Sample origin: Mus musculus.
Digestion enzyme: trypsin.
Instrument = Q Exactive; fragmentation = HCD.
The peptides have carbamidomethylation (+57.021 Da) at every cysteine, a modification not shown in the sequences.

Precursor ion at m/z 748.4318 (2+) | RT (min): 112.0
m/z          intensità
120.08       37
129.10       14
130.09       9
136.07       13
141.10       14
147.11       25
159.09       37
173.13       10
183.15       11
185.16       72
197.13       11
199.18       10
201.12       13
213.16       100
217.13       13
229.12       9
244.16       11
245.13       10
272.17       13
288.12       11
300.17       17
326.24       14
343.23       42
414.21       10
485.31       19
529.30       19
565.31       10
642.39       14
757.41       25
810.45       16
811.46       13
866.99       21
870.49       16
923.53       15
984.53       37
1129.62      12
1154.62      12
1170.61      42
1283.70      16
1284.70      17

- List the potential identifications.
  VLIWNLDIGEPVK
Confidence: near certain
Runners-up: none found

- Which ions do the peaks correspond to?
  b2 (213.16), a2 (185.16), y3 (343.23), y10 (1170.61), imm W (159.09), y9 (984.53), y1 (147.11), y7 (757.41), y5 (529.30), y11+i (1284.70), internal IW (300.17), y11 (1283.70), y8 (870.49), b3 (326.24), y6 (642.39), y1-18 (129.10), internal IW-28 (272.17), internal LD-28 (201.12), internal PV (197.13), internal IWN (414.21), y1-17 (130.09), internal LD (229.12)

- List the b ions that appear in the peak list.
  b2 and b3.

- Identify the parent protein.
  Coronin-2B (Coro2b, Q8BH44), residues 162 to 174.

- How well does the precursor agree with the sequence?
  The deviation from the calculated m/z of 748.4296 is +3.0 ppm.

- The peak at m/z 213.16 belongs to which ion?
  Ion: b2. m/z: 213.16. Corresponds to the first 2 residues (VL), charge 1+.